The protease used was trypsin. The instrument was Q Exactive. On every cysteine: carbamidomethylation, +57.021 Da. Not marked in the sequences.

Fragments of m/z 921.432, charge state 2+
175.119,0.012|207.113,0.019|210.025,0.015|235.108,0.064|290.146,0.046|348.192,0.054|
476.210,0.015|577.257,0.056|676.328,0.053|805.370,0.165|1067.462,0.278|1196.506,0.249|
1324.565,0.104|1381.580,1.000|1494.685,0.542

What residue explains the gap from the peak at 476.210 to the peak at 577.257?
The separation is 101.047, consistent with threonine (T) at residue mass 101.048.

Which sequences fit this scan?
SFILGQEFDEVTADDR (firm)

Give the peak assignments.
y1 +R at 175.119, y2 +D at 290.146, y4 +AD at 476.210, y5 +T at 577.257, y6 +V at 676.328, y7 +E at 805.370, y9 +FD at 1067.462, y10 +E at 1196.506, y11 +Q at 1324.565, y12 +G at 1381.580, b2 +SF at 235.108, b3 +I at 348.192, a2 at 207.113

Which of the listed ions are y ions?
y1, y2, y4, y5, y6, y7, y9, y10, y11 and y12.

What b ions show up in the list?
b2 and b3.